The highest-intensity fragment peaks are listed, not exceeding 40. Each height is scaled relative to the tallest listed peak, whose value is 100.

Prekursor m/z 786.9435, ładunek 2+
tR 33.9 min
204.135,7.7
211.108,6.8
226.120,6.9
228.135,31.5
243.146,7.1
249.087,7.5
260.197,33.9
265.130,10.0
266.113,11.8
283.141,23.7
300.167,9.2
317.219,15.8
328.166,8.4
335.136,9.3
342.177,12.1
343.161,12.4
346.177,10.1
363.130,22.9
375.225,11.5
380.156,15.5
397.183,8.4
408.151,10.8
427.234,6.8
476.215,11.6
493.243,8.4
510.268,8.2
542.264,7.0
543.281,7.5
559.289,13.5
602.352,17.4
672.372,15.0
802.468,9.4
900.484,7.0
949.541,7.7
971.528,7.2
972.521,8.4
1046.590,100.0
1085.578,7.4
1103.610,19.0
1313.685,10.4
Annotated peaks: 211.108 [b(2)-NH3+] | 228.135 [b(2)+] | 260.197 [y(2)+] | 300.167 [internal NK(cam)] | 328.166 [internal PFT-H2O] | 342.177 [b(3)+] | 343.161 [internal NID] | 346.177 [internal PFT] | 375.225 [y(3)+] | 510.268 [b(4)-NH3+] | 559.289 [internal PFTVN] | 602.352 [y(5)+] | 672.372 [internal PFTVNI] | 802.468 [y(7)+] | 949.541 [y(8)+] | 971.528 [b(8)+] | 1046.590 [y(9)+] | 1085.578 [b(9)+] | 1313.685 [b(11)+]
Suggested sequence: LNNK(cam)PFTVNIDIK, 0.75
Observed mass: 1571.872 Da

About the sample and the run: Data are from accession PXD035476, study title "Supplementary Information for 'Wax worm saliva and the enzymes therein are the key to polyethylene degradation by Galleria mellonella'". The analysed material came from Galleria mellonella. The study asks whether wax worm (Galleria mellonella larva) saliva and its enzymes oxidize and depolymerize polyethylene. Saliva proteins were profiled by shotgun proteomics, and fractions from size exclusion and ion exchange chromatography were analysed to narrow down candidate oxidases. Recorded for this sample: material: saliva; time: larva; medium: beeswax. Digest: trypsin. The instrument was Q Exactive HF.